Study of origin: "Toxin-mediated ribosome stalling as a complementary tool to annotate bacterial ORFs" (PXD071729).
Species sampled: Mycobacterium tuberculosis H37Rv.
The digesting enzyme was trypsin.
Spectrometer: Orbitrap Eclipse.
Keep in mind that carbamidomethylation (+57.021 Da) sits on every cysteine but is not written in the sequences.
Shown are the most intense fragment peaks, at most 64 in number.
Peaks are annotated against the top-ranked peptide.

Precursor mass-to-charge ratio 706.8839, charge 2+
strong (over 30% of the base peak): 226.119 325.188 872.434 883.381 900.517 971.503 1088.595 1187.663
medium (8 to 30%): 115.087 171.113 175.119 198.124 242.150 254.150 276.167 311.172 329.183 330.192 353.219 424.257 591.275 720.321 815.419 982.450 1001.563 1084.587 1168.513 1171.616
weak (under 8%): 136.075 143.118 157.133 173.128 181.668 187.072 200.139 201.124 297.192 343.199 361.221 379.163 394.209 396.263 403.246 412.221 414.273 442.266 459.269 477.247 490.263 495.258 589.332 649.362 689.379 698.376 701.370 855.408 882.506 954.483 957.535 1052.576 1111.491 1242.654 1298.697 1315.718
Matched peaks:
175.119 → y1 +R
459.269 → y4 +NAV
701.370 → y6 +NQ
815.419 → y7 +N
872.434 → y8 +G
971.503 → y9 +V
1084.587 → y10 +I
1171.616 → y11 +S
1242.654 → y12 +A
171.113 → b2 +VA
242.150 → b3 +A
329.183 → b4 +S
442.266 → b5 +I
855.408 → y8-NH3
311.172 → b4-H2O
424.257 → b5-H2O
143.118 → a2
414.273 → a5
698.376 → p-NH3^2
343.199 → AASI internal
Proposed peptides:
1. VAASIVGNNQNAVR, 99%
Molecular formula: C58H101N21O20
Mass error: +0.1 ppm
Intensity explained: 32%
Bond coverage: 9 of 13
Protein match: Probable enoyl-CoA hydratase EchA16 (Enoyl hydrase) (Unsaturated acyl-CoA hydratase) (Crotonase) (echA16, I6YEH6)
Organism: Mycobacterium tuberculosis
Likely co-fragmented peptide: GGMGEVYEAEDTR (2+, m/z 707.30): y2 276.167, y5 591.275, y6 720.321, y7 883.381, y8 982.450, y9 1111.491, y10 1168.513